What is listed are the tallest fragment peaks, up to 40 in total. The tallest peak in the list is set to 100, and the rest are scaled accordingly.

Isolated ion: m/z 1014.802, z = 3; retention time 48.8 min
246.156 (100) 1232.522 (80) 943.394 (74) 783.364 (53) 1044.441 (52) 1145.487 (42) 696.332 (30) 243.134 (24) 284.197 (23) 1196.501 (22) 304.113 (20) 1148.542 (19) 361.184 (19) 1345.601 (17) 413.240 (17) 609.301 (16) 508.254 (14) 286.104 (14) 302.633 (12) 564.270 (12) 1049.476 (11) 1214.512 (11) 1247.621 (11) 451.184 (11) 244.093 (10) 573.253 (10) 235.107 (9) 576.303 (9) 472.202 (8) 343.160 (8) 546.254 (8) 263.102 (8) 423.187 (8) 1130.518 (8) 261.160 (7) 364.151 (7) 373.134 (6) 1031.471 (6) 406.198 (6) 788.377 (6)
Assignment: GILEYTEDQVVSTDFLSTTC[Carbamidomethyl]SSTFDAR
Estimated probability: 0.99
Chemical formula: C130H200N32O50S; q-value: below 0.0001; Precursor neutral mass: 3041.384 Da; Residues the ladder does not order: G1-L3, T6-Q9, S12-F15, A26-R27
Interpreted peaks:
mz,ion
235.107,internal-DF-CO
243.134,internal-LE
244.093,internal-DQ
246.156,y2
261.160,internal-FL
263.102,internal-DF
284.197,b3
286.104,internal-STD-H2O
304.113,internal-STD
343.160,internal-DQV
361.184,y3
364.151,internal-TDF
373.134,internal-EDQ
406.198,internal-LEY
413.240,b4
423.187,internal-SSTF
451.184,internal-STDF
472.202,y8++
508.254,y4
573.253,y10++
576.303,b5
609.301,y5
696.332,y6
783.364,y7
788.377,b7-H2O
943.394,y8
1031.471,b9-H2O
1044.441,y9
1049.476,b9
1145.487,y10
1148.542,b10
1214.512,y11-H2O
1232.522,y11
1247.621,b11
1345.601,y12

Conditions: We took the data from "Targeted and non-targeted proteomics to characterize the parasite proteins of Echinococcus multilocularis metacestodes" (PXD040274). Species of origin: Echinococcus multilocularis. Experimental condition: material: metacestode vesicle tissue; method: nanoLC C18, Q Exactive, data-dependent label-free. Protease for the digest: trypsin. Fragmentation was done with HCD.